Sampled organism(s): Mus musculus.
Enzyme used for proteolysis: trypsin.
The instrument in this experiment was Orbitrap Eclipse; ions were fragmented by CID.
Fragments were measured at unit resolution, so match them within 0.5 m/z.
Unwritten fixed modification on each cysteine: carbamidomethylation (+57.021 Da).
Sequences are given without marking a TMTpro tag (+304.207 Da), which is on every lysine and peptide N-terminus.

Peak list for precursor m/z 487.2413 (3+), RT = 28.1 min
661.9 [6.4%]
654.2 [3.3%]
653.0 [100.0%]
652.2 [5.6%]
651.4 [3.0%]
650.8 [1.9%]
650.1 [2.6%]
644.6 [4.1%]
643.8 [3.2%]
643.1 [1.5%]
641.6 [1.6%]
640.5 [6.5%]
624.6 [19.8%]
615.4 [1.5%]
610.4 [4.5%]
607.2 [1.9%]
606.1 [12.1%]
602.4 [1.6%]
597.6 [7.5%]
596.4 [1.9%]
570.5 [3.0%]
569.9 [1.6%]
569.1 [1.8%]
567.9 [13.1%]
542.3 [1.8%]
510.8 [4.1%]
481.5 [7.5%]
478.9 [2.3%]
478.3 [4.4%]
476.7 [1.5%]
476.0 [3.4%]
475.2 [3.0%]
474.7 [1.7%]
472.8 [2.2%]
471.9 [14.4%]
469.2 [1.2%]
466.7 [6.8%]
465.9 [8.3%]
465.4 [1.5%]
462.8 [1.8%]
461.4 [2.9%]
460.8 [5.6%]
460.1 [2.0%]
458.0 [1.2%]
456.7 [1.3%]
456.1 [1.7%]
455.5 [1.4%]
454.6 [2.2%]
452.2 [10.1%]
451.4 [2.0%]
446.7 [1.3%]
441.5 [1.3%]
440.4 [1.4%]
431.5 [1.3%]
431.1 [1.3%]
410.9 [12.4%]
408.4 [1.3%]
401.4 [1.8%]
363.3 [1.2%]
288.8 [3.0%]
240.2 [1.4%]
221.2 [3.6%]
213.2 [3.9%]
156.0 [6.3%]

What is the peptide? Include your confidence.
RDEDAENLGH, probability 99%

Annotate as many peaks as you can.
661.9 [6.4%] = unknown
654.2 [3.3%] = unknown
653.0 [100.0%] = b9++
652.2 [5.6%] = unknown
651.4 [3.0%] = unknown
650.8 [1.9%] = unknown
650.1 [2.6%] = unknown
644.6 [4.1%] = unknown
643.8 [3.2%] = unknown
643.1 [1.5%] = unknown
641.6 [1.6%] = y6 iso1
640.5 [6.5%] = y6
624.6 [19.8%] = b8++
615.4 [1.5%] = unknown
610.4 [4.5%] = unknown
607.2 [1.9%] = unknown
606.1 [12.1%] = unknown
602.4 [1.6%] = unknown
597.6 [7.5%] = unknown
596.4 [1.9%] = unknown
570.5 [3.0%] = unknown
569.9 [1.6%] = unknown
569.1 [1.8%] = unknown
567.9 [13.1%] = b7++
542.3 [1.8%] = unknown
510.8 [4.1%] = b6++
481.5 [7.5%] = unknown
478.9 [2.3%] = unknown
478.3 [4.4%] = unknown
476.7 [1.5%] = unknown
476.0 [3.4%] = unknown
475.2 [3.0%] = unknown
474.7 [1.7%] = unknown
472.8 [2.2%] = unknown
471.9 [14.4%] = unknown
469.2 [1.2%] = unknown
466.7 [6.8%] = unknown
465.9 [8.3%] = unknown
465.4 [1.5%] = unknown
462.8 [1.8%] = unknown
461.4 [2.9%] = b1
460.8 [5.6%] = unknown
460.1 [2.0%] = unknown
458.0 [1.2%] = unknown
456.7 [1.3%] = unknown
456.1 [1.7%] = unknown
455.5 [1.4%] = unknown
454.6 [2.2%] = unknown
452.2 [10.1%] = unknown
451.4 [2.0%] = unknown
446.7 [1.3%] = unknown
441.5 [1.3%] = unknown
440.4 [1.4%] = unknown
431.5 [1.3%] = unknown
431.1 [1.3%] = unknown
410.9 [12.4%] = b4++
408.4 [1.3%] = unknown
401.4 [1.8%] = unknown
363.3 [1.2%] = unknown
288.8 [3.0%] = unknown
240.2 [1.4%] = unknown
221.2 [3.6%] = unknown
213.2 [3.9%] = y2
156.0 [6.3%] = y1

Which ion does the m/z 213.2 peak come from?
The peak at m/z 213.2 comes from y2, that is, the last 2 residues (GH), charge 1+.

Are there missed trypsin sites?
Yes, 1: after R1.

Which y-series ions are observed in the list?
y1, y2 and y6.

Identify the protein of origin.
Sodium/potassium-transporting ATPase subunit beta-2 (Atp1b2, P14231), residues 204 to 213.